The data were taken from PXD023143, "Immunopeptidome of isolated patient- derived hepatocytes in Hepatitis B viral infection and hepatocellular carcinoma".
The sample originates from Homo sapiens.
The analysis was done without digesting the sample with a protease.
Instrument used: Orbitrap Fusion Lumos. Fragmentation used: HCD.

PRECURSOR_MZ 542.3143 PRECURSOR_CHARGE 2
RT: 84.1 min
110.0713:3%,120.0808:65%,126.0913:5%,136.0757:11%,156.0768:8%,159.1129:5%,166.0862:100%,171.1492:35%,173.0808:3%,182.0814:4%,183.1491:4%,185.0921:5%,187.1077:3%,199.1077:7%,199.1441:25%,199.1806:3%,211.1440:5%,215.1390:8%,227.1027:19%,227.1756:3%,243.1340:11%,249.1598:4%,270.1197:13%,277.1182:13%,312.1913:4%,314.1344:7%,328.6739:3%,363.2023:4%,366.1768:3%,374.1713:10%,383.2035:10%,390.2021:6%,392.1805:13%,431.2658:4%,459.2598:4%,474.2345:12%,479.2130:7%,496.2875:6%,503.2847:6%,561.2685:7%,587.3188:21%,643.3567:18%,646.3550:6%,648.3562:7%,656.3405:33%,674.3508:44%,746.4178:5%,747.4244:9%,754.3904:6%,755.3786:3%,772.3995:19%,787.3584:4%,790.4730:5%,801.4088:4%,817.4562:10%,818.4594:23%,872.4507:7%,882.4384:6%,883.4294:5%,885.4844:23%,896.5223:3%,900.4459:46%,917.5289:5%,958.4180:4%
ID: VVIEFILNH 99%
Modifications: none | Mass error: +1.5 ppm | Matched intensity: 32% | Backbone bonds with an ion: 7 of 8 | Protein match: Rho GTPase-activating protein 31 (ARHGAP31, Q2M1Z3) | Residues: 203-211 | Residues the ladder does not order: none
Peak labels:
Imm-H	110.0713
Imm-F	120.0808
y1	156.0768
a2	171.1492
b2	199.1441
y2	270.1197
y3-NH3	366.1768
y3	383.2035
int. IEF	390.2021
y4	496.2875
int. IEFI	503.2847
y5	643.3567
y6-H2O	754.3904
y6-NH3	755.3786
y6	772.3995
y7	885.4844